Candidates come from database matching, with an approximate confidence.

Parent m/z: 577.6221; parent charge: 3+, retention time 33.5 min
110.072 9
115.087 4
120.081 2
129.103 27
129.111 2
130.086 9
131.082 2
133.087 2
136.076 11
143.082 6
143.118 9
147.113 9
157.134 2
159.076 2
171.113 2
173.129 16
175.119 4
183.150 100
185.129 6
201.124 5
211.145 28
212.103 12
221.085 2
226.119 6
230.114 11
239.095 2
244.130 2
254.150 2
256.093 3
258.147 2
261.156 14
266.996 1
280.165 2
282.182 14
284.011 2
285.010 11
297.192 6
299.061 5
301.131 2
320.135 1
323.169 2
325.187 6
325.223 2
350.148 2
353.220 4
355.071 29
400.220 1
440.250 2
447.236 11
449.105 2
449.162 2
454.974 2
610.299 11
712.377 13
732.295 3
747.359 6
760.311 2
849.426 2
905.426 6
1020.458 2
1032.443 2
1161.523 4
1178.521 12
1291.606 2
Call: PIAASLGTDGTHYWNK
Confidence: secure, 99%
Other contenders: nothing close
Mods: none
Molecular formula: C78H115N21O24
Share of listed intensity explained: 75%
Bond coverage: 12 of 15
Protein's organism: Homo sapiens
Fragment matches: y1 at 147.113; y2 at 261.156; y2++ at 131.082; y3 at 447.236; y4 at 610.299; y5 at 747.359; y7 at 905.426; y8 at 1020.458; y10 at 1178.521; y11 at 1291.606; b2 at 211.145; b3 at 282.182; b4 at 353.220; b5 at 440.250; y1-H2O at 129.103; y1-NH3 at 130.086; y2-NH3 at 244.130; a2 at 183.150; a4 at 325.223; internal-AA-CO at 115.087; internal-AA at 143.082; internal-LG-CO at 143.118; internal-IA-CO at 157.134; internal-AS at 159.076; internal-LG at 171.113; internal-SL-CO at 173.129; internal-IA at 185.129; internal-SL at 201.124; internal-AAS-H2O at 212.103; internal-AAS at 230.114; internal-SLG at 258.147; internal-HY at 301.131; internal-YW at 350.148; H immonium at 110.072; Y immonium at 136.076

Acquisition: Sample organism: Homo sapiens. Note that fragmentation was by HCD.